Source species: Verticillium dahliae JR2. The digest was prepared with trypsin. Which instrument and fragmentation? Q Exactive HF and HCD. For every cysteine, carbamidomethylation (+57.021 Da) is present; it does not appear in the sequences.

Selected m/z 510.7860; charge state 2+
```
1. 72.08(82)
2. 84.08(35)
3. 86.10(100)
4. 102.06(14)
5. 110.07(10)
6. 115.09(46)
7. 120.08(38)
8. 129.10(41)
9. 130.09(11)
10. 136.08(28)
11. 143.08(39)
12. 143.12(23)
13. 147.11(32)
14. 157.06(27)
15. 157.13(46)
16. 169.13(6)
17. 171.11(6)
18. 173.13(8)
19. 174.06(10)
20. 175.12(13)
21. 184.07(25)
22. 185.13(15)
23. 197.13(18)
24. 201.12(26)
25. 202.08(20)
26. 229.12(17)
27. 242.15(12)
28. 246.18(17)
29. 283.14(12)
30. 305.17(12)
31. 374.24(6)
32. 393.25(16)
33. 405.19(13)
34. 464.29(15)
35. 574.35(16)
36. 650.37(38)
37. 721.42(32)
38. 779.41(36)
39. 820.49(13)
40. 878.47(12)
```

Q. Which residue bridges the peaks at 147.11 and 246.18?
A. The two peaks differ by 99.07; this matches valine (V), residue mass 99.07.

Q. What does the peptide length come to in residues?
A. A total of 9 residues.

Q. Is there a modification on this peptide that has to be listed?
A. No.

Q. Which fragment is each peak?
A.
  72.08 V immonium
  84.08 K-NH3 immonium
  102.06 E immonium
  115.09 a(2)
  120.08 F immonium
  129.10 y(1)-H2O
  130.09 y(1)-NH3
  143.08 b(2)
  143.12 internal AV-CO
  147.11 y(1)
  171.11 internal AV
  201.12 internal VE-CO
  229.12 internal VE
  242.15 b(3)
  246.18 y(2)
  393.25 y(3)
  405.19 internal WAF
  464.29 y(4)
  650.37 y(5)
  779.41 y(6)
  878.47 y(7)

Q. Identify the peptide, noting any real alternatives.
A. AAVEWAFVK
Probability correct: 0.90

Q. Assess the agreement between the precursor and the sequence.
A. The mass error is +13.1 ppm, as the calculated m/z is 510.7793.